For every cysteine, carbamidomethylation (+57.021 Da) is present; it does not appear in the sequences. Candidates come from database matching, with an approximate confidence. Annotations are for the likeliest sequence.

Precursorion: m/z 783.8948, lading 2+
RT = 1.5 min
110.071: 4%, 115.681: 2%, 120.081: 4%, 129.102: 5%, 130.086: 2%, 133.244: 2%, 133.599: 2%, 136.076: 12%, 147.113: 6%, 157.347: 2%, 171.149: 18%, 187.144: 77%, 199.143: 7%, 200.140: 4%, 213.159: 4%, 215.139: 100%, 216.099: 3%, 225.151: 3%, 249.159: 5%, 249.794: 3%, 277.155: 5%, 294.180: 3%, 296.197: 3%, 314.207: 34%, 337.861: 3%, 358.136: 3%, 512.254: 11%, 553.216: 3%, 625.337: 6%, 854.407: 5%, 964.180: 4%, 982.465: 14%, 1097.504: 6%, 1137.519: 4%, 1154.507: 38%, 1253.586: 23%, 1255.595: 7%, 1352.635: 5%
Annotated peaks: 215.139 b2, 187.144 a2, 1154.507 y11, 314.207 b3, 1253.586 y12, 171.149 int(VV-CO), 982.465 y9, 512.254 y4, 199.143 int(VV), 1255.595 b13-H2O, 625.337 y5, 147.113 y1, 854.407 y7, 129.102 y1-H2O, 277.155 y2-NH3, 213.159 int(LV), 120.081 imm. F, 358.136 int(DGAN), 296.197 b3-H2O, 294.180 y2, 130.086 y1-NH3
Candidate peptides:
1) TLVVGDGANDLSMFK | 99%
Modifications: none
Precursor error: -0.6 ppm
Intensity explained: 85%
Neutral mass: 1565.775 Da

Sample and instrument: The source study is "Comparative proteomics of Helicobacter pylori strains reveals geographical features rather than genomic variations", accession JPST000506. The sample: organism: Helicobacter pylori. Digest: trypsin.